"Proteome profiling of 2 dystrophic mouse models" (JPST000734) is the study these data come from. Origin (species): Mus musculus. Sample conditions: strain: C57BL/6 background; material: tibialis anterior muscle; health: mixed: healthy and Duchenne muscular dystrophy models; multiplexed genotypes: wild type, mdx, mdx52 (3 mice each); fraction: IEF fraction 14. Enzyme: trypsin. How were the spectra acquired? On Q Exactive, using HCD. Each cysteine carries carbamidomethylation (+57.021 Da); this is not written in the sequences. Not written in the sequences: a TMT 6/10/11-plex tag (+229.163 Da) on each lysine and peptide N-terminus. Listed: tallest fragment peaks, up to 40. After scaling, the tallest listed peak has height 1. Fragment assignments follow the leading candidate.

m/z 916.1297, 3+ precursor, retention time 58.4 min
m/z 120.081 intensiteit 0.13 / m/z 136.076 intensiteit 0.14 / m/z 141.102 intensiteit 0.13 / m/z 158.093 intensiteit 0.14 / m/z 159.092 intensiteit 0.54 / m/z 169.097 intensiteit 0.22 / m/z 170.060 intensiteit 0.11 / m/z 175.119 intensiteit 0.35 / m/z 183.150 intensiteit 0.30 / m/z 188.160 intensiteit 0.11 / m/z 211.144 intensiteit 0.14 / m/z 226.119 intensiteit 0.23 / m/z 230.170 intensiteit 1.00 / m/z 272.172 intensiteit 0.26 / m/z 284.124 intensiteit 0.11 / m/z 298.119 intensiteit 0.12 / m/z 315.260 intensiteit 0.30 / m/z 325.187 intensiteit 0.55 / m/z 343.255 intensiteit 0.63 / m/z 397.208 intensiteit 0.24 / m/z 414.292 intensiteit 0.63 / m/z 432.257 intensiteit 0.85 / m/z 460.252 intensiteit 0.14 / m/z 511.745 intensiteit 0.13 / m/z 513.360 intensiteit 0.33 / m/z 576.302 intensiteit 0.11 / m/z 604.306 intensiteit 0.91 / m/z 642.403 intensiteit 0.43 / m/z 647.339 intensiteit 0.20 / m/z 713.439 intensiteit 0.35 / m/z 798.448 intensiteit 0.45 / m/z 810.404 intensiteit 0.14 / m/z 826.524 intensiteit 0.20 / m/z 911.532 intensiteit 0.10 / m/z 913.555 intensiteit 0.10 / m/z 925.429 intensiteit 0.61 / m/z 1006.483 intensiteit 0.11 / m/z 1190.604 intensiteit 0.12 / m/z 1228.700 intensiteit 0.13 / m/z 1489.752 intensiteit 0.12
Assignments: 175.119 [y1 +R] | 272.172 [y2 +P] | 460.252 [y4 +ST] | 798.448 [y7 +PQL] | 911.532 [y8 +L] | 576.302 [b3 +SVC] | 647.339 [b4 +A] | 810.404 [b5 +Y] | 925.429 [b6 +D] | 158.093 [y1-NH3] | 284.124 [DPA internal] | 397.208 [DPAL internal] | 136.076 [imm(Y)] | 159.092 [imm(W)] | 230.170 [cleaved tag]
Candidate peptides:
- SVCAYDPALDAWQELPQLSTPR (90%)
Chemical formula: C119[13C]4H189N30[15N]O38S
Calculated monoisotopic mass: 2745.3635 Da
Cleavages seen: 9 of 21
Protein: Kelch-like protein 31 (Klhl31, Q8BWA5)
Position in protein: 482-503